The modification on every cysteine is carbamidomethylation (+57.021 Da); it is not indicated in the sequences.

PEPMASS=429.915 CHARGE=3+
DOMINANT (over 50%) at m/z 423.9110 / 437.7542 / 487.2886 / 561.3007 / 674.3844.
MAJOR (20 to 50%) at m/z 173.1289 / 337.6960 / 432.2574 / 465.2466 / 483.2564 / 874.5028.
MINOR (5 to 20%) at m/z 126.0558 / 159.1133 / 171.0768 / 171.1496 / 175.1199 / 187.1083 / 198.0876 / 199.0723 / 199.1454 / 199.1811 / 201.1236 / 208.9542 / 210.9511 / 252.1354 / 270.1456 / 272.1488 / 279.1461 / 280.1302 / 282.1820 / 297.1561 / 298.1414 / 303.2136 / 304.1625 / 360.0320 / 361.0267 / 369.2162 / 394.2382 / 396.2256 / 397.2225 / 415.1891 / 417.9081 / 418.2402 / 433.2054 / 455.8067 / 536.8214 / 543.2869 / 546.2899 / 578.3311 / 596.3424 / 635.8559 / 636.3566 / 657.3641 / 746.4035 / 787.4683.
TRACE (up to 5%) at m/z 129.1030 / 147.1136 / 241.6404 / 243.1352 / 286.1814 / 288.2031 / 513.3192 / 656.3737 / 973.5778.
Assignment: QSVVSLLEERK
Match confidence: high
PTMs: none
Molecular formula: C55H98N16O19
Theoretical neutral mass: 1286.7194 Da
Explained intensity: 74%
Bonds covered: 9 of 10
Protein match: Fibronectin type 3 and ankyrin repeat domains protein 1 (FANK1, Q8TC84)
Residues: 324-334
Species: Homo sapiens
Order not shown by the fragments: Q1-S2
Matched peaks:
561.3007  y4+
674.3844  y5+
437.7542  y7++
487.2886  y8++
423.9110  precursor-H2O+++
432.2574  y3+
874.5028  y7+
337.6960  y5++
173.1289  int. SL-CO
483.2564  b5-H2O+
396.2256  b4-H2O+
787.4683  y6+
394.2382  y6++
159.1133  int. SV-CO
187.1083  int. SV
201.1236  int. SL
596.3424  b6-H2O+
198.0876  b2-H2O+
297.1561  b3-H2O+
303.2136  y2+
536.8214  y9++
171.1496  int. VV-CO
543.2869  y4-H2O+
199.1454  int. VV
199.0723  b2-NH3+
298.1414  b3-NH3+
272.1488  y4-H2O++
657.3641  y5-NH3+
973.5778  y8+
243.1352  int. LE
147.1136  y1+
129.1030  y1-H2O+
656.3737  y5-H2O+

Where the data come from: The specimen is from Homo sapiens. Proteolytic enzyme: trypsin. Frag. method: HCD.